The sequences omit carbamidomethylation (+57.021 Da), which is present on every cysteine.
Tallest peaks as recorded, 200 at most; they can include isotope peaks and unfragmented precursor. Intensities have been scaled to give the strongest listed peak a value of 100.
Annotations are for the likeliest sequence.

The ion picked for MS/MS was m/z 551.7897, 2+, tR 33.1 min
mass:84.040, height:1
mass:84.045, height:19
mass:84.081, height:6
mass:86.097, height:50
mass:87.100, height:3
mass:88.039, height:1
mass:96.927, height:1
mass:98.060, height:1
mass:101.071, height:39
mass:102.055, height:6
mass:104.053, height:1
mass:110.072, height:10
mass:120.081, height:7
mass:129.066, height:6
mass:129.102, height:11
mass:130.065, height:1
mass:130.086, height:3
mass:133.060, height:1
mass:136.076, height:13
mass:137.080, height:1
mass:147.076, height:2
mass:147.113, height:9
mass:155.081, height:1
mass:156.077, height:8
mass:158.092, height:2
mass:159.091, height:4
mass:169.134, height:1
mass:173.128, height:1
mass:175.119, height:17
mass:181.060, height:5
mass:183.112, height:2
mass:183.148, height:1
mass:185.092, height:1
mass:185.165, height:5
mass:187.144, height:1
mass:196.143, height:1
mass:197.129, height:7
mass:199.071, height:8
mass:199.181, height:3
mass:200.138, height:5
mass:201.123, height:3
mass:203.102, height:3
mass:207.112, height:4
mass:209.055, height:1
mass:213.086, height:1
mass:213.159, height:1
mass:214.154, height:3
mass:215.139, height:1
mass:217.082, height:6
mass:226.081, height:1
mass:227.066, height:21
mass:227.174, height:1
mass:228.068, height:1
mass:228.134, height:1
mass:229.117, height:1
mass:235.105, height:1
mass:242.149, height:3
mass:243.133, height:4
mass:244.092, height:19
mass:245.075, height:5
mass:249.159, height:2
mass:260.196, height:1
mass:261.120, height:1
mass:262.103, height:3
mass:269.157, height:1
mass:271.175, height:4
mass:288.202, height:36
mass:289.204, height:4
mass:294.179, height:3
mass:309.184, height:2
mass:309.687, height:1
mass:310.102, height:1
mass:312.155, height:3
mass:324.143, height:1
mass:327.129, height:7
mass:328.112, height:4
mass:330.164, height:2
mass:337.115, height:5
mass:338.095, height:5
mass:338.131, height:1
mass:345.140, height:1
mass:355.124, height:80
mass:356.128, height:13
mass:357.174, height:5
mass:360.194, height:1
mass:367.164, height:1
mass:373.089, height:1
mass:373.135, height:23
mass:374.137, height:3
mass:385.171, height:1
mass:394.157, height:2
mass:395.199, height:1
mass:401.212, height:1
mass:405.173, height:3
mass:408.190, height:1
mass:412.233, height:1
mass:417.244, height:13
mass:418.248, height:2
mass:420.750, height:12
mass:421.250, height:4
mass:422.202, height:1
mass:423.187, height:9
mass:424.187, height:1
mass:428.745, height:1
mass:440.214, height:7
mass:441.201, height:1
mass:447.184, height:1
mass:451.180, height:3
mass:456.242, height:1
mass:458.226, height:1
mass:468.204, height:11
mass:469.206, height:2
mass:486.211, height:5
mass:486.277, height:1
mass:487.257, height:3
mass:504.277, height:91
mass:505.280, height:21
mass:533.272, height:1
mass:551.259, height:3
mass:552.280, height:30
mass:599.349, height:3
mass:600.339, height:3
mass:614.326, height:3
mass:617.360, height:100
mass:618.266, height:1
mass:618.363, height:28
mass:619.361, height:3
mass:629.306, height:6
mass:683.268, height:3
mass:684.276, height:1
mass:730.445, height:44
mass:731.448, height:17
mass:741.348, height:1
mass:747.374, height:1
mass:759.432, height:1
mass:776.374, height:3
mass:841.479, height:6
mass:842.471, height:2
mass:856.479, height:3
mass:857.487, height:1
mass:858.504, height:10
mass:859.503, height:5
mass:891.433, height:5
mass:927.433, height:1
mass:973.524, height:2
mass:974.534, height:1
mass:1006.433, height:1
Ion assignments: y_1 (175.119), y_2 (288.202), y_3 (417.244), y_4 (504.277), y_5 (617.360), y_5++ (309.184), y_6 (730.445), y_7 (858.504), y_8 (973.524), b_2 (245.075), b_3 (373.135), y_1-NH3 (158.092), y_2-NH3 (271.175), y_5-H2O (599.349), y_5-NH3 (600.339), y_7-NH3 (841.479), y_7-H2O++ (420.750), b_2-H2O (227.066), b_3-H2O (355.124), b_4-H2O (468.204), a_1 (102.055), a_2 (217.082), a_3 (345.140), internal LS-CO (173.128), internal LS-H2O (183.112), internal LL-CO (199.181), internal LS (201.123), internal QL-CO (214.154), internal EL-CO (215.139), internal LL (227.174), internal QL (242.149), internal EL (243.133), internal DQ (244.092), internal LSE-H2O (312.155), internal LSE (330.164), internal DQL (357.174), imm. E-H2O (84.045), imm. L/I (86.097), imm. D (88.039), imm. Q (101.071), imm. L/I isotope (87.100), b_2-H2O isotope (228.068), y_2 isotope (289.204), y_5++ isotope (309.687), b_3-H2O isotope (356.128), b_3 isotope (374.137), y_3 isotope (418.248), y_7-H2O++ isotope (421.250), b_4-H2O isotope (469.206), y_4 isotope (505.280), y_5 isotope (618.363), y_5 2nd isotope (619.361), y_6 isotope (731.448), y_7 isotope (859.503), y_8 isotope (974.534)
Sequence: EDQLLSELR
Conf.: very strong, 99%
Modifications: none | Error: -1.6 ppm | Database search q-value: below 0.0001 | Protein: Eukaryotic translation initiation factor 2A (NEZAVI_LOCUS12015, A0A9P0MQE8) | Protein's organism: Nezara viridula | Measured neutral mass: 1101.565 Da

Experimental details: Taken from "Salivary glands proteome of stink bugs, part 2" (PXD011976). The origin of the sample is Nezara viridula. Recorded for this sample: material: salivary glands; sex and stage: mature female; extract: soluble protein extract, trypsin digest. Digested with trypsin. Instrument of acquisition: Q Exactive Plus.